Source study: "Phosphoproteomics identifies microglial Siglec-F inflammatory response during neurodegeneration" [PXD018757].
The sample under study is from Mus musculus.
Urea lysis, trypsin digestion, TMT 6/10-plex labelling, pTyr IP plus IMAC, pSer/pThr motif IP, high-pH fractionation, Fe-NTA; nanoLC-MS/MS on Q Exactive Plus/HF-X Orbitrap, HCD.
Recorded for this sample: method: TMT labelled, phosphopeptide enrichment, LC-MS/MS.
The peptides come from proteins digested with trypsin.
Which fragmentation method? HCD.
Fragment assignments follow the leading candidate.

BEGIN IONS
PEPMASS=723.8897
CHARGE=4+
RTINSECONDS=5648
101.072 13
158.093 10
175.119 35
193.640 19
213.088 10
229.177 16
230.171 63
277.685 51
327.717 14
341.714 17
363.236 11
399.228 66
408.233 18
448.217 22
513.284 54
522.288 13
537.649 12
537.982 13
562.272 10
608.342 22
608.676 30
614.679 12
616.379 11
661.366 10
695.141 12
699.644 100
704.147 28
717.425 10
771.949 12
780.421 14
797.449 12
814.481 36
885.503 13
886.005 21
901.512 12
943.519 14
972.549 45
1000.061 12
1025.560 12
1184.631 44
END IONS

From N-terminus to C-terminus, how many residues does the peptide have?
It has 21 residues.

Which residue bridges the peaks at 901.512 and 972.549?
Between the peaks lies a gap of 71.037, matching alanine (A), for which the residue mass is 71.037.

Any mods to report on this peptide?
Yes, it has a TMT 6/10/11-plex tag on the N-terminus, phosphorylation on S3 and a TMT 6/10/11-plex tag on K10.

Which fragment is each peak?
m/z 175.12: y(1)
m/z 616.38: y(5)
m/z 717.43: y(6)
m/z 814.48: y(7)
m/z 901.51: y(8)
m/z 972.55: y(9)
m/z 1184.63: y(11)
m/z 885.50: y(14)^2
m/z 193.64: b(1)^2
m/z 448.22: b(5)^2
m/z 562.27: b(7)^2
m/z 158.09: y(1)-NH3
m/z 277.69: b(3)-H3PO4^2
m/z 341.71: b(4)-H3PO4^2
m/z 797.45: b(5)-H3PO4
m/z 1025.56: b(7)-H3PO4
m/z 513.28: b(7)-H3PO4^2
m/z 213.09: int(PD)
m/z 399.23: int(PTSL)
m/z 101.07: imm Q
m/z 230.17: whole tag
m/z 886.01: y(14)^2 isotope

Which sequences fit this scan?
[TMT6plex]-RVS[Phospho]QDLDVEK[TMT6plex]PDASPTSLQLR (0.99)

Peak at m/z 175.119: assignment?
You are looking at y(1) at m/z 175.119, which corresponds to the last residue (R), charge 1+.